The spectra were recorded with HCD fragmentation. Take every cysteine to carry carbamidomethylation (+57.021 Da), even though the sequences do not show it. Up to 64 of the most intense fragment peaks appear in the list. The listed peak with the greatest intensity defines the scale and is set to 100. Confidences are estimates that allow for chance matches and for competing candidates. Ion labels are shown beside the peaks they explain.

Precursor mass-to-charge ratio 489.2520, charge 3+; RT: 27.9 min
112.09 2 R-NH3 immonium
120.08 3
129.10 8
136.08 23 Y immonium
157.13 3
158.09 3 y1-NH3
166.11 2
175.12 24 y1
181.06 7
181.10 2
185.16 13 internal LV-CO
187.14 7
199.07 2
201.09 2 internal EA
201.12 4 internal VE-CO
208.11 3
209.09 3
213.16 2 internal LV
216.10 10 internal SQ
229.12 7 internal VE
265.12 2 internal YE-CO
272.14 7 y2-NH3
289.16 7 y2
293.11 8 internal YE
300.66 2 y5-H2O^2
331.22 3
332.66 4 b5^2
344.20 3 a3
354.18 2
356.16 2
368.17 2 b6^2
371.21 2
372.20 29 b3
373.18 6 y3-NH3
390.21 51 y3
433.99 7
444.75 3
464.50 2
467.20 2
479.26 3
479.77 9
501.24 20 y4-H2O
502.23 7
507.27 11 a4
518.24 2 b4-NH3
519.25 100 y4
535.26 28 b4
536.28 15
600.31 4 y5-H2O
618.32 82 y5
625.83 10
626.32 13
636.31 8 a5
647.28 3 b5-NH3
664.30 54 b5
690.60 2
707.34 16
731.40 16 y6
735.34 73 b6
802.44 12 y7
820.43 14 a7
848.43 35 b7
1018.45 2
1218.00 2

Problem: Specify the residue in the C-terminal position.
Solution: Arginine, written R.

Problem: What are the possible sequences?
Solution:
- RSQYEALVETNR (0.99)

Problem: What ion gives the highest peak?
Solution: m/z 519.25: y4, the last 4 residues (ETNR), charge 1+.